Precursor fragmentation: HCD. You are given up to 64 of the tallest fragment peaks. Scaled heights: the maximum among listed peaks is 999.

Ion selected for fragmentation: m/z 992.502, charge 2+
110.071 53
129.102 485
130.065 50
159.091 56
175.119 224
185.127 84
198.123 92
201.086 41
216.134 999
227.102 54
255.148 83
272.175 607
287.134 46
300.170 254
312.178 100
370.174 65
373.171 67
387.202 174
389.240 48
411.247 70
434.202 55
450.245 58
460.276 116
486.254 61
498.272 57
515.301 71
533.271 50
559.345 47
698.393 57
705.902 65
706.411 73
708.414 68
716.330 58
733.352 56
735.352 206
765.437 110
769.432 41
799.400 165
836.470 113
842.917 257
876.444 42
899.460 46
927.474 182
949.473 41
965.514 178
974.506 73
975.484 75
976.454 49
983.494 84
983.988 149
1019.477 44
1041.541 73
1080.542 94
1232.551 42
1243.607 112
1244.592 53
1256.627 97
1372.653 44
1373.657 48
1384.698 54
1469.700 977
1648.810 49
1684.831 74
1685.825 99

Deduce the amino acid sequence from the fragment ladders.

Given a precursor m/z of 992.502 and a charge of 2+, the neutral mass equals 1982.989 Da.

y series, C-terminal end first, starting from the mass of water plus a proton (19.018):
y1 175.119: +156.101 = R
y2 312.178: +137.059 = H
y3 411.247: +99.069 = V
y 708.414: +297.167 = an unread stretch
y 765.437: +57.023 = G
y 836.470: +71.033 = A
y 965.514: +129.044 = E
y 1080.542: +115.028 = D
y 1243.607: +163.065 = Y
y 1372.653: +129.046 = E
y 1469.700: +97.047 = P
y 1684.831: +215.131 = a gap (could be K + S, in either order)
MH+ minus the last y ion: 299.17 = a gap (could be L/I + W, in either order)

b ladder, starting at 1.007 for a proton, read from the N-terminus:
b2 300.170: +299.163 = a gap (could be L/I + W, in either order)
b3 387.202: +87.032 = S
b4 515.301: +128.099 = K
b 1019.477: +504.176 = an unread stretch

Combined: [299.163]SKPEYDEAG[297.167]VHR. These steps give only the mass of each gap.

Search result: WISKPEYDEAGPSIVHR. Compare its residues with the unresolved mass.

WI weighs 299.163, for the gap of 299.163.
PSI weighs 297.169, for the gap of 297.167.
Whole peptide: calculated 1982.985 Da, measured 1982.989.

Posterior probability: 99%
Peak labels: [(175.12, "y1+"), (312.18, "y2+"), (411.25, "y3+"), (708.41, "y6+"), (765.44, "y7+"), (836.47, "y8+"), (965.51, "y9+"), (1080.54, "y10+"), (1243.61, "y11+"), (1372.65, "y12+"), (1469.70, "y13+"), (735.35, "y13++"), (799.40, "y14++"), (1684.83, "y15+"), (842.92, "y15++"), (899.46, "y16++"), (300.17, "b2+"), (387.20, "b3+"), (515.30, "b4+"), (1019.48, "b8+"), (498.27, "b4-NH3+"), (272.18, "a2+"), (983.49, "parent-H2O++"), (983.99, "parent-NH3++"), (198.12, "int SK-H2O"), (201.09, "int EA"), (216.13, "int SK"), (227.10, "int PE"), (110.07, "H immonium"), (159.09, "W immonium"), (1373.66, "y12+ iso1"), (1685.83, "y15+ iso1")]